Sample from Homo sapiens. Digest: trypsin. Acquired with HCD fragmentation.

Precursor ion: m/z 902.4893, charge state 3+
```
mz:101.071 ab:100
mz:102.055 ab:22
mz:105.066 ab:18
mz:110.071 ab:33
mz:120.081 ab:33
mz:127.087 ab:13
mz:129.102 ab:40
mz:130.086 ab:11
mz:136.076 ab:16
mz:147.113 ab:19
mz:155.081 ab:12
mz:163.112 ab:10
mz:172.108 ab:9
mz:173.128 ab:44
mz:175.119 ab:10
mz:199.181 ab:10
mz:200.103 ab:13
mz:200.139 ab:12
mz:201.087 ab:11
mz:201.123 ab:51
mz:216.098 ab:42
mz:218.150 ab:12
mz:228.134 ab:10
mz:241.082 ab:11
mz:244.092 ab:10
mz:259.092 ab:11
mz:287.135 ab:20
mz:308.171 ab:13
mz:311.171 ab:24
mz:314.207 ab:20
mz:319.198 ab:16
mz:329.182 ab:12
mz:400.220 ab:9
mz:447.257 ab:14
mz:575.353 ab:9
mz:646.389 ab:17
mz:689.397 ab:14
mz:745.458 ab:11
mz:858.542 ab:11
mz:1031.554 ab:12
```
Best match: [Carbamyl]-ISQAEEEDQQLLGHLLLVAKQTAK
Estimated probability: 90%
Mods: carbamylation on the N-terminus
Formula: C117H197N33O40
Calculated mass: 2704.4396 Da
Bonds covered: 8 of 23
From protein: Adenosine 5'-monophosphoramidase HINT2 (HINT2, Q9BX68)
Species: Homo sapiens
Neutral mass: 2704.446 Da
Interpreted peaks: y1 147.113, y2 218.150, y3 319.198, y4 447.257, y5 575.353, y6 646.389, y7 745.458, y8 858.542, y1-17 130.086, y2-18 200.139, y2-17 201.123, a1 129.102, internal SQA 287.135, internal LGH 308.171, immonium Q 101.071, immonium E 102.055, immonium H 110.071